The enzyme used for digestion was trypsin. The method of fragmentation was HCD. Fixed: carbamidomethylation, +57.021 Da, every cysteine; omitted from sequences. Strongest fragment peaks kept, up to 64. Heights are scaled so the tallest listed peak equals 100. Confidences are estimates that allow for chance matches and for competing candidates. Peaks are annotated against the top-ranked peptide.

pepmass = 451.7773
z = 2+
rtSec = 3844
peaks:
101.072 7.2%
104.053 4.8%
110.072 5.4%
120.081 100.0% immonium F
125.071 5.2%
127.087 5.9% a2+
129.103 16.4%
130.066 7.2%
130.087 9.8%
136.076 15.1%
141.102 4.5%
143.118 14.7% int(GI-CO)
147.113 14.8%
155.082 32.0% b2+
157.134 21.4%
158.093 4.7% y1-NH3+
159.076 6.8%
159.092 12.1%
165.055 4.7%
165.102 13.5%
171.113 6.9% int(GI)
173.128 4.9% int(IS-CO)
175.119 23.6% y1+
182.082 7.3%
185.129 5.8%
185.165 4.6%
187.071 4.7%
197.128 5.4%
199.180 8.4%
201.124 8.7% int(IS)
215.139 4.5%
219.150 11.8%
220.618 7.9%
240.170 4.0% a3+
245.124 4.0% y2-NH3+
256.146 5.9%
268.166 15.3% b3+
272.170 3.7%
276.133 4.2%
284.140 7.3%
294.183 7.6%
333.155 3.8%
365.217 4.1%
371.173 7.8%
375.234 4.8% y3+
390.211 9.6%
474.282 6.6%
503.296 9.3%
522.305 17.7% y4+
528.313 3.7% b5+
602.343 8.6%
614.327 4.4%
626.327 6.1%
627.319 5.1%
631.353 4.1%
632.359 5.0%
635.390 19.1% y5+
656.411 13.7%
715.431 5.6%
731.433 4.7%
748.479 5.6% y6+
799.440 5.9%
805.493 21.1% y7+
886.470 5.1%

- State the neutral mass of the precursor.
  By the relation M = (m/z − 1.00728) × 2, M is 901.540 Da.

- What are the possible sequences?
  PGIIFISR
Match confidence: 99%
Competing matches: none found

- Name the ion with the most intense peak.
  At m/z 120.081 the ion is immonium F, which denotes the immonium ion of phenylalanine.